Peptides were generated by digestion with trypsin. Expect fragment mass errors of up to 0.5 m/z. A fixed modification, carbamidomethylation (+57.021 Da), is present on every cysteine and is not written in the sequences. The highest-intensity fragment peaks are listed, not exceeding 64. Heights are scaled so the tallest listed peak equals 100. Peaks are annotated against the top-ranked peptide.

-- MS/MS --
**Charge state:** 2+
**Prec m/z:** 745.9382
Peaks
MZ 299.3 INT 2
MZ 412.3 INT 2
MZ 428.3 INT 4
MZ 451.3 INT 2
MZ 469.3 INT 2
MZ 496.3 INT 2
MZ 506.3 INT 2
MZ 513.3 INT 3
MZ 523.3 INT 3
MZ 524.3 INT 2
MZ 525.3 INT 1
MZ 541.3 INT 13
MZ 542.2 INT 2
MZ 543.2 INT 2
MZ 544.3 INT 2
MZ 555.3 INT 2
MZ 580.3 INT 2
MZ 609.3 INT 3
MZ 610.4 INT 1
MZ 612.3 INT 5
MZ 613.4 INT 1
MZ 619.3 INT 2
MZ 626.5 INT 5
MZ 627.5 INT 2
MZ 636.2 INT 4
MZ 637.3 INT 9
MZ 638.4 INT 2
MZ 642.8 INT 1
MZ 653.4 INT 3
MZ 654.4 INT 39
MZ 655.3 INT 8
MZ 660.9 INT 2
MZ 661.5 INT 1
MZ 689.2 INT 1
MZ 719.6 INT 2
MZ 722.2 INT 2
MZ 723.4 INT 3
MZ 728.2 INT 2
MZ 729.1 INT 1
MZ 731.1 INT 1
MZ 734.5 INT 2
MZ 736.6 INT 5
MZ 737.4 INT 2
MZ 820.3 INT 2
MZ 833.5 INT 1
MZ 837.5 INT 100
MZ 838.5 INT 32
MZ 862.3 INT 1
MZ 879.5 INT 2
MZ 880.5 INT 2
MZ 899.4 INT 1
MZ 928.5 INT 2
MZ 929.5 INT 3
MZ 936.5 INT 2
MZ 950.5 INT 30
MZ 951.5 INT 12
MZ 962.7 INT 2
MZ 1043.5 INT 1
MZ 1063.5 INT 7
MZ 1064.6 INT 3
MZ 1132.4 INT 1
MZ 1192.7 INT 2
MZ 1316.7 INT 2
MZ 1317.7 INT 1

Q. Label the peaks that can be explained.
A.
mz,ion
555.3,y5
612.3,y6
837.5,y8
950.5,y9
1063.5,y10
299.3,b3
428.3,b4
541.3,b5
654.4,b6
1316.7,b13
523.3,b5-H2O
636.2,b6-H2O
637.3,b6-NH3
734.5,b7-NH3
513.3,a5
626.5,a6
542.2,b5 isotope
613.4,y6 isotope
638.4,b6-NH3 isotope
655.3,b6 isotope
838.5,y8 isotope
951.5,y9 isotope
1064.6,y10 isotope
1317.7,b13 isotope

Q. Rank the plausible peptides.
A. LGQEILPQGPVALR (prob. 99%)

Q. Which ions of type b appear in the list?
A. b3, b4, b5, b6 and b13.

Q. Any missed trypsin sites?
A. Count: 0.

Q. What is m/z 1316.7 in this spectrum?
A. The ion b13 gives the peak at m/z 1316.7; it corresponds to the first 13 residues (LGQEILPQGPVAL), charge 1+.